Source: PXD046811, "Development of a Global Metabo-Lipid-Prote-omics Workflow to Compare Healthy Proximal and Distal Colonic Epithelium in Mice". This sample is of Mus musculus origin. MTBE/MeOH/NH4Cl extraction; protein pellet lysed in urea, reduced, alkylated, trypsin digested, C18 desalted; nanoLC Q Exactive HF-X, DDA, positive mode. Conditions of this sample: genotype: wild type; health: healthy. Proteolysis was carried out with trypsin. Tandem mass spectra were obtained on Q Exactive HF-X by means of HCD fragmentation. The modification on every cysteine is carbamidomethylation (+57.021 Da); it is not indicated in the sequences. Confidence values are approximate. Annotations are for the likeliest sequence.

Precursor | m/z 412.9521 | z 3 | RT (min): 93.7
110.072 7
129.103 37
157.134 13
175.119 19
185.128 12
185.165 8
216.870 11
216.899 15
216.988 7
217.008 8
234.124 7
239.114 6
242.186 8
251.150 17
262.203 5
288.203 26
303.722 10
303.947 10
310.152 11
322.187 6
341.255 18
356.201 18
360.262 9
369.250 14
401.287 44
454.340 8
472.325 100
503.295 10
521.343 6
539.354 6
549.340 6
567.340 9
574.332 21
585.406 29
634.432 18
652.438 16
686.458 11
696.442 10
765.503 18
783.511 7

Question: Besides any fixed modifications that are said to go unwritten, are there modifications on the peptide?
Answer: No.

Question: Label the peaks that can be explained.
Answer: y1 +R (175.12) | y2 +L (288.20) | y3 +L (401.29) | y4 +A (472.33) | y5 +L (585.41) | y6 +T (686.46) | y7 +P (783.51) | b2 +IK (242.19) | b3 +V (341.26) | b4 +I (454.34) | b6 +PT (652.44) | y7-H2O (765.50) | b6-H2O (634.43) | internal LA-CO (157.13) | internal LA (185.13)

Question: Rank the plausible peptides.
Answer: IKVIPTLALLR (prob. 0.99)

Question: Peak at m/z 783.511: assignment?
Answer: m/z 783.511 is identified as y7, representing the last 7 residues (PTLALLR), charge 1+.